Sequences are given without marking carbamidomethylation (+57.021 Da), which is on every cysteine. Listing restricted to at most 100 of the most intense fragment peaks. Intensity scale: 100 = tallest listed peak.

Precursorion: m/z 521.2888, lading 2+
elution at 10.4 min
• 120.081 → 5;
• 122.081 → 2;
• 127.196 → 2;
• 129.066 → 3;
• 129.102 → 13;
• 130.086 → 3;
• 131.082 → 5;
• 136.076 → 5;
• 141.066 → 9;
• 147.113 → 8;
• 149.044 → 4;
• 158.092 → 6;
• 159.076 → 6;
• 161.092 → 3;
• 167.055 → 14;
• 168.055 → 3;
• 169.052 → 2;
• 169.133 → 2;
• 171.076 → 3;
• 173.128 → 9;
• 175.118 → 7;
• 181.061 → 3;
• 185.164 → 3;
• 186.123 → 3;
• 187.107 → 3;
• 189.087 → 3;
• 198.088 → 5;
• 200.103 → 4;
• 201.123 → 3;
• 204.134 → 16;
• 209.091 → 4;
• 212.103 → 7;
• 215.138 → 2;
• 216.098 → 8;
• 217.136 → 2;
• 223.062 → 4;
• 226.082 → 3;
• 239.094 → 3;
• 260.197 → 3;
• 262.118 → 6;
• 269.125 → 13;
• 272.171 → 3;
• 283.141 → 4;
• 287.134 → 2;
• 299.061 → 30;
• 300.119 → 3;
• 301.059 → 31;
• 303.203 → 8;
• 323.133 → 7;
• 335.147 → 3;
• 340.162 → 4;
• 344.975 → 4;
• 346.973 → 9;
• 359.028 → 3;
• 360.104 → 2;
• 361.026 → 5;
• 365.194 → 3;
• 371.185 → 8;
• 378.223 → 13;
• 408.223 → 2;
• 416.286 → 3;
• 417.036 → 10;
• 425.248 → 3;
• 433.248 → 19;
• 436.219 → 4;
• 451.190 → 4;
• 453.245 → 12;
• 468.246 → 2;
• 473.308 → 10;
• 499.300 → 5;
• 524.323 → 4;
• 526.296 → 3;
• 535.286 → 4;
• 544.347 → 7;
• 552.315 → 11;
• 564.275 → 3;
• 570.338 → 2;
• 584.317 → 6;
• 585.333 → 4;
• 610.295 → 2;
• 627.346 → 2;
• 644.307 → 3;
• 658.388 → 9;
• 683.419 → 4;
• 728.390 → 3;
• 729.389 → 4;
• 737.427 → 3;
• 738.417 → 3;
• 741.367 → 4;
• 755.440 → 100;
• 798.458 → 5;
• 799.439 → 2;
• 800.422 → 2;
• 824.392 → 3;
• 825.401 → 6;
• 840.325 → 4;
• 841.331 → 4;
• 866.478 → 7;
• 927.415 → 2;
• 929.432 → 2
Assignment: ASQPNAGLVGK
P(correct): 99%
Modified residues: none
Molecular formula: C44H76N14O15
Calculated mass: 1040.5615 Da
Precursor mass error: +1.5 ppm
Share of listed intensity explained: 42%
Cleavages seen: 9 of 10
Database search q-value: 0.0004
Residues the ladder does not order: A1-S2
Matched peaks: 129.102 y1-H2O+ | 130.086 y1-NH3+ | 131.082 a2+ | 141.066 b2-H2O+ | 147.113 y1+ | 159.076 b2+ | 186.123 y2-H2O+ | 187.107 y2-NH3+ | 204.134 y2+ | 269.125 b3-H2O+ | 283.141 int(PNA) | 287.134 b3+ | 303.203 y3+ | 340.162 int(QPN) | 378.223 y8++ | 416.286 y4+ | 453.245 int(PNAGL) | 473.308 y5+ | 544.347 y6+ | 552.315 int(PNAGLV) | 658.388 y7+ | 738.417 y8-NH3+ | 755.440 y8+ | 866.478 y9-NH3+

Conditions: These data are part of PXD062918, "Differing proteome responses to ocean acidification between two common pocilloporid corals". Organism: Stylophora pistillata. The study asks how two pocilloporid corals, Stylophora pistillata and Pocillopora damicornis, adjust their proteomes to ocean acidification. Colonies were kept for about two months in seawater at control (~480 ppm), moderate (~940 ppm) or high (~2800 ppm) pCO2, and whole-body tissue was analysed by label-free quantitative proteomics with three or more replicates per species and treatment. Sample details: material: whole body tissue; treatment: seawater pCO2 ~480 ppm (control); time: 62 days; medium: seawater at 28 C; method: Q Exactive HF, label-free. Proteins were digested with trypsin. Fragment ions were generated by HCD.